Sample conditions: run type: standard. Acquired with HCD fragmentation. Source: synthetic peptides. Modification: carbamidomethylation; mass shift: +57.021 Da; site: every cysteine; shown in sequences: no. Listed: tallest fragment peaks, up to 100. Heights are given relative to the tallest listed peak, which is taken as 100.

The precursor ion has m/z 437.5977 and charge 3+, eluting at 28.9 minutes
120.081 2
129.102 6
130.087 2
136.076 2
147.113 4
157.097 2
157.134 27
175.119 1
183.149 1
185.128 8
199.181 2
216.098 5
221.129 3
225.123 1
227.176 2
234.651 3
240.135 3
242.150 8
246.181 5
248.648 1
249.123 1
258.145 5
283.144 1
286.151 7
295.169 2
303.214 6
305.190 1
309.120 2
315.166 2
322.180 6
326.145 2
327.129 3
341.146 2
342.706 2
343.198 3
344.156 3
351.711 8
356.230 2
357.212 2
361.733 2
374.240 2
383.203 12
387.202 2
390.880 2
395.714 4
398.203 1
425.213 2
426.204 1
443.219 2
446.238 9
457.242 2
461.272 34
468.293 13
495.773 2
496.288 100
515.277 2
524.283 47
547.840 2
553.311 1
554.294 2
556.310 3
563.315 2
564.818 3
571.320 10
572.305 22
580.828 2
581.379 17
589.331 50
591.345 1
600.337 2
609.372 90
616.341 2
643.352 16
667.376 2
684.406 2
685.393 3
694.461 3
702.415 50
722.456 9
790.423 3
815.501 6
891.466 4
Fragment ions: [(129.102, "y1-H2O+"), (130.087, "y1-NH3+"), (147.113, "y1+"), (199.181, "int(LI-CO)"), (216.098, "int(QS)"), (227.176, "int(LI)"), (240.135, "b4-NH3++"), (242.150, "int(LQ)"), (246.181, "y2+"), (248.648, "b4++"), (286.151, "b2+"), (295.169, "y5++"), (305.190, "b5++"), (315.166, "int(SQV)"), (326.145, "int(QSQ-H2O)"), (342.706, "y6-H2O++"), (343.198, "y6-NH3++"), (344.156, "int(QSQ)"), (351.711, "y6++"), (356.230, "y3-H2O+"), (357.212, "y3-NH3+"), (361.733, "b6++"), (374.240, "y3+"), (383.203, "b3+"), (457.242, "int(LQSQ)"), (461.272, "y4+"), (468.293, "a4+"), (496.288, "b4+"), (571.320, "y5-H2O+"), (572.305, "y5-NH3+"), (581.379, "a5+"), (589.331, "y5+"), (609.372, "b5+"), (684.406, "y6-H2O+"), (685.393, "y6-NH3+"), (694.461, "a6+"), (702.415, "y6+"), (722.456, "b6+"), (815.501, "y7+")]
Proposed peptides:
1) REPLILQSQVK (confident)
Modified residues: none
Chemical formula: C58H103N17O17
Monoisotopic mass: 1309.7718 Da
Share of listed intensity explained: 72%
Bonds covered: 9 of 10